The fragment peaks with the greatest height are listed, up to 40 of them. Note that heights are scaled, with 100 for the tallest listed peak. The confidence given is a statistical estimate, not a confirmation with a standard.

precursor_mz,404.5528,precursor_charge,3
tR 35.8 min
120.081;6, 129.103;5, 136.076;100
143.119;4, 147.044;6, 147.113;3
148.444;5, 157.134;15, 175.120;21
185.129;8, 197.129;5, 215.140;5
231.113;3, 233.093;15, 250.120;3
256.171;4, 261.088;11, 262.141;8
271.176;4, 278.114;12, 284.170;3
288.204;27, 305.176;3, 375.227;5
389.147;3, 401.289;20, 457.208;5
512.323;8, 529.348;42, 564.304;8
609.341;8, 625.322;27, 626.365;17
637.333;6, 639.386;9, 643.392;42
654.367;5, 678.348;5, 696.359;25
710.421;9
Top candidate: NIEDPNQLIR - near certain
Molecular formula: C51H86N16O18
Theoretical neutral mass: 1210.6306 Da
Precursor mass error: +4.9 ppm
Explained intensity: 35%
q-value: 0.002
Neutral mass: 1210.637 Da
Fragment annotation: 175.120 is y1+ | 271.176 is y2-NH3+ | 288.204 is y2+ | 401.289 is y3+ | 512.323 is y4-NH3+ | 529.348 is y4+ | 626.365 is y5-NH3+ | 643.392 is y5+

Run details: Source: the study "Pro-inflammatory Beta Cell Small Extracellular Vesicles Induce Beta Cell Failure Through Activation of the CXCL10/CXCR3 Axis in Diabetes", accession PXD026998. Sample species: Mus musculus. The sample: strain: MIN6; material: small extracellular vesicles from beta cells. The peptides result from digestion with trypsin. MS instrument: Orbitrap Fusion Lumos | fragmentation: HCD.